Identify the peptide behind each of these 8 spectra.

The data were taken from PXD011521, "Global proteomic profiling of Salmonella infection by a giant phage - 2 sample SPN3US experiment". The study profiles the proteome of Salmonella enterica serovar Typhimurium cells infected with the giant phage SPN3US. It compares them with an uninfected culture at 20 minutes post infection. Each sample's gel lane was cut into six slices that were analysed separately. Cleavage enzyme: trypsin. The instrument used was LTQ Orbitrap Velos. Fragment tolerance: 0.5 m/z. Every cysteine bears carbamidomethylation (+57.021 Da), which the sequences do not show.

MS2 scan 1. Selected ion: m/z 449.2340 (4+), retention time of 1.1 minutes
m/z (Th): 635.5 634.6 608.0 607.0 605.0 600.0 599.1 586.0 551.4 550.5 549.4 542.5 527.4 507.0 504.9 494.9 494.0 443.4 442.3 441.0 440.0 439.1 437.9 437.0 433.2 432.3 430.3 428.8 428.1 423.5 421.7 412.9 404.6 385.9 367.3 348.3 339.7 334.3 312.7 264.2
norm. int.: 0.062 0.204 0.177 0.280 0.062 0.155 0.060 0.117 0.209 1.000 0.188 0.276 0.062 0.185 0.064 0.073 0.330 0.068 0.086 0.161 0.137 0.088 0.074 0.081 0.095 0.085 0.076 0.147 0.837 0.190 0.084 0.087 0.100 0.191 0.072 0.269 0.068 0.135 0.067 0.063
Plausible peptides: {"WKPDPALMLHAANAMK": "probable, 90%"}
Ions assigned:
428.1 → y8++
494.0 → y9++
550.5 → y10++
586.0 → y11++
634.6 → y12++
527.4 → b4
264.2 → b4++
312.7 → b5++
348.3 → b6++

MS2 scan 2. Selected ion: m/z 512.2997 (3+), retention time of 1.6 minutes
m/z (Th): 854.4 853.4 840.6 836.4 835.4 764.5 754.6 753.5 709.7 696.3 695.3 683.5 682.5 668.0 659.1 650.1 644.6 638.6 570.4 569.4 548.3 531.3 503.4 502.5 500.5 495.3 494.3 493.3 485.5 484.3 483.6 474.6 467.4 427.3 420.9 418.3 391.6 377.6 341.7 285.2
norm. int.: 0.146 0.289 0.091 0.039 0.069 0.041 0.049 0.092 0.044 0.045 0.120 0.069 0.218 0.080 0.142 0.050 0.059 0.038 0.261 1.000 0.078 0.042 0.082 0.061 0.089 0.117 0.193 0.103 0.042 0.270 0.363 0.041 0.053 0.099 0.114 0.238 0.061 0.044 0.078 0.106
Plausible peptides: {"VTEAFFSALPVLLK": "probable, 90%"}
Ions assigned:
569.4 → y5
285.2 → y5++
682.5 → y6
753.5 → y7
840.6 → y8
420.9 → y8++
494.3 → y9++
668.0 → y12++
548.3 → b5
695.3 → b6
391.6 → b7++
853.4 → b8
427.3 → b8++
483.6 → b9++
659.1 → y12-H2O++
764.5 → b7-H2O
835.4 → b8-H2O
418.3 → b8-H2O++
570.4 → y5 isotope
683.5 → y6 isotope
696.3 → b6 isotope
754.6 → y7 isotope
836.4 → b8-H2O isotope
854.4 → b8 isotope

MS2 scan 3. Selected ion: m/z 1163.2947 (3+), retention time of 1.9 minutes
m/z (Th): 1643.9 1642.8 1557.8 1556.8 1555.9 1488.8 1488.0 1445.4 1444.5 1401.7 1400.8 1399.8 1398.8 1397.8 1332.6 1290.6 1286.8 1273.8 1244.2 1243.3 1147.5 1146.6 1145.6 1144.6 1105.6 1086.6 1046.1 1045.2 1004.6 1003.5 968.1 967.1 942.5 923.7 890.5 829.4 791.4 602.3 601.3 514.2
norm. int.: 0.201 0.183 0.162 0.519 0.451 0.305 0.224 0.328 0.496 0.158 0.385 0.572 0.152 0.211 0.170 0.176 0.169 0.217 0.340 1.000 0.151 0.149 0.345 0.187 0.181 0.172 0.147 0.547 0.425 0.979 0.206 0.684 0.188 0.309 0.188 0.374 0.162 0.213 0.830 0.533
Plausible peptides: {"VIPAPLLGEIPWLGVSPSQAATGQYLDLSPLER": "probable, 90%"}
Ions assigned:
514.2 → y4
601.3 → y5
829.4 → y7
942.5 → y8
1105.6 → y9
1290.6 → y11
923.7 → y17++
967.1 → y18++
1045.2 → y20++
1243.3 → y23++
890.5 → b9
1003.5 → b10
1286.8 → b12
1399.8 → b13
1555.9 → b15
1642.8 → b16
1273.8 → b25++
1444.5 → b28++
1488.0 → b29++
602.3 → y5 isotope
1004.6 → b10 isotope
1400.8 → b13 isotope
1556.8 → b15 isotope

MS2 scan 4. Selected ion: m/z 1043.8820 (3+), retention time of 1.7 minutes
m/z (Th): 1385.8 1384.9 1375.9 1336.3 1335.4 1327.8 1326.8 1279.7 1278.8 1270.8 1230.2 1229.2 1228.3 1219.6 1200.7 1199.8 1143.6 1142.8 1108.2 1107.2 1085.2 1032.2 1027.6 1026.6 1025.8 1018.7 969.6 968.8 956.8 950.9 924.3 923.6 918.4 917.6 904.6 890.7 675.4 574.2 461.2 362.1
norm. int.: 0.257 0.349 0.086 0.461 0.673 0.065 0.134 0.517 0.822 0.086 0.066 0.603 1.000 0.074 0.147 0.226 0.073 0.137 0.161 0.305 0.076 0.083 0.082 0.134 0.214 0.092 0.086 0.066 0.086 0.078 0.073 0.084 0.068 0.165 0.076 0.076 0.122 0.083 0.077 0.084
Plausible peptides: {"DFVVLTGNAYLEQLDSNITGDKITYLVK": "probable, 90%"}
Ions assigned:
904.6 → y16++
968.8 → y17++
1025.8 → y18++
1107.2 → y19++
1142.8 → y20++
1199.8 → y21++
1228.3 → y22++
1278.8 → y23++
1335.4 → y24++
890.7 → y24+++
1384.9 → y25++
923.6 → y25+++
956.8 → y26+++
362.1 → b3
461.2 → b4
574.2 → b5
675.4 → b6
917.6 → b9
1018.7 → y9-H2O
1375.9 → y25-H2O++
918.4 → b9 isotope

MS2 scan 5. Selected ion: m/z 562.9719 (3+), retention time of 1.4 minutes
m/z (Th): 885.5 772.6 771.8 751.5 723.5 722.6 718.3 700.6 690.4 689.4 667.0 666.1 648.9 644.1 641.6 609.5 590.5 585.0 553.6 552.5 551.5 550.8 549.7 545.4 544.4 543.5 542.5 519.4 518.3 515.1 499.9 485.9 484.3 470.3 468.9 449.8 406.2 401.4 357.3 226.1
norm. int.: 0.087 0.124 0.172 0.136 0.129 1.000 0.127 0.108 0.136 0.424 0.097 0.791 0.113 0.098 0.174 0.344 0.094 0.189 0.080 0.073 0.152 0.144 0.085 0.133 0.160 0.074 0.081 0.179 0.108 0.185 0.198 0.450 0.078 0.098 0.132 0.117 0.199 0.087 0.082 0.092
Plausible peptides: {"GSVILDHYIQCLLR": "probable, 90%"}
Ions assigned:
401.4 → y3
689.4 → y5
609.5 → y9++
666.1 → y10++
722.6 → y11++
357.3 → b4
470.3 → b5
885.5 → b8
499.9 → b9++
644.1 → b11++
700.6 → b12++
226.1 → b3-H2O
544.4 → y4-NH3 or y13+++
690.4 → y5 isotope

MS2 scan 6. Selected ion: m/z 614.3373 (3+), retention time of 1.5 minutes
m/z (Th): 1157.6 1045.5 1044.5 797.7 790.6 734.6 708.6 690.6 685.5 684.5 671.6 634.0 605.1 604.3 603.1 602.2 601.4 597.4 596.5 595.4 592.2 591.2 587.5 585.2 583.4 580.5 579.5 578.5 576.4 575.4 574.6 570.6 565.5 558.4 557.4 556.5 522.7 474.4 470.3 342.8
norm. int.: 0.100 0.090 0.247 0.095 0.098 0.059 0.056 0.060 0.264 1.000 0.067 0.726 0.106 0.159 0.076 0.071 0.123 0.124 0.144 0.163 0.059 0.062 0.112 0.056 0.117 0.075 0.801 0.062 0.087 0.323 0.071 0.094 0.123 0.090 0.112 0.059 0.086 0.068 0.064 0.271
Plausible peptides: {"FSLNLPDEQIPLVIDK": "probable, 90%"}
Ions assigned:
474.4 → y4
587.5 → y5
684.5 → y6
342.8 → y6++
797.7 → y7
634.0 → y11++
690.6 → y12++
575.4 → b5
1044.5 → b9
522.7 → b9++
1157.6 → b10
579.5 → b10++
790.6 → b14++
557.4 → b5-H2O
570.6 → b10-H2O++
576.4 → b5 isotope
685.5 → y6 isotope
1045.5 → b9 isotope

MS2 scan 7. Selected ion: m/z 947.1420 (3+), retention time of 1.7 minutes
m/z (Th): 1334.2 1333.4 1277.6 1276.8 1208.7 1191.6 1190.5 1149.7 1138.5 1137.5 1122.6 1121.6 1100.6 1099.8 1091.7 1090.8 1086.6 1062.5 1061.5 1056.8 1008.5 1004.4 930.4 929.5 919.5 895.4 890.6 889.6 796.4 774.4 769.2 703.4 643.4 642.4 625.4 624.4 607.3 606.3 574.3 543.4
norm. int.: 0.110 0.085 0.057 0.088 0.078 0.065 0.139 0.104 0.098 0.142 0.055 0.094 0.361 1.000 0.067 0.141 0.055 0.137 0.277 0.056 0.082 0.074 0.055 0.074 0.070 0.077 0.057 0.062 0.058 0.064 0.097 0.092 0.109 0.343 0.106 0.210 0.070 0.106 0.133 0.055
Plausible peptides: {"TTINLVPENEVLNVLEGDDAETNALR": "probable, 90%"}
Ions assigned:
574.3 → y5
703.4 → y6
774.4 → y7
889.6 → y8
1004.4 → y9
1061.5 → y10
1190.5 → y11
929.5 → y17++
1099.8 → y20++
543.4 → b5
642.4 → b6
769.2 → b14++
1276.8 → b24++
1333.4 → b25++
624.4 → b6-H2O
643.4 → b6 isotope
1062.5 → y10 isotope
1191.6 → y11 isotope

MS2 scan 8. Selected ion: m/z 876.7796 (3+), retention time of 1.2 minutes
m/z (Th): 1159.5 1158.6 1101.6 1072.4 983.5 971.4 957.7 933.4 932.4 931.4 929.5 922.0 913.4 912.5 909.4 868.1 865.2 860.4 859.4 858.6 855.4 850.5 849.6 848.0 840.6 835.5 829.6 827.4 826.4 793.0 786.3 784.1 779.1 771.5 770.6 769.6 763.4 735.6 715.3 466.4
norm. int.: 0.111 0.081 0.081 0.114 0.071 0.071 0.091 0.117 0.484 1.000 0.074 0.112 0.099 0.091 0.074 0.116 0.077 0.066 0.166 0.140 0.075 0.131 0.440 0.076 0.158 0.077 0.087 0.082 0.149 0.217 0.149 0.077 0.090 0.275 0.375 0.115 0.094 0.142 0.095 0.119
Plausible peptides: {"TNGEVTLAGGATSPLTGGLPATATEDVK": "probable, 90%"}
Ions assigned:
763.4 → y7
931.4 → y9
466.4 → y9++
1101.6 → y11
1158.6 → y12
735.6 → y15++
779.1 → y16++
829.6 → y17++
865.2 → y18++
922.0 → y20++
957.7 → y21++
715.3 → b7
786.3 → b8
971.4 → b11
1072.4 → b12
1159.5 → b13
793.0 → b18++
849.6 → b19++
826.4 → b9-NH3
840.6 → b19-H2O++
827.4 → b9-NH3 isotope
932.4 → y9 isotope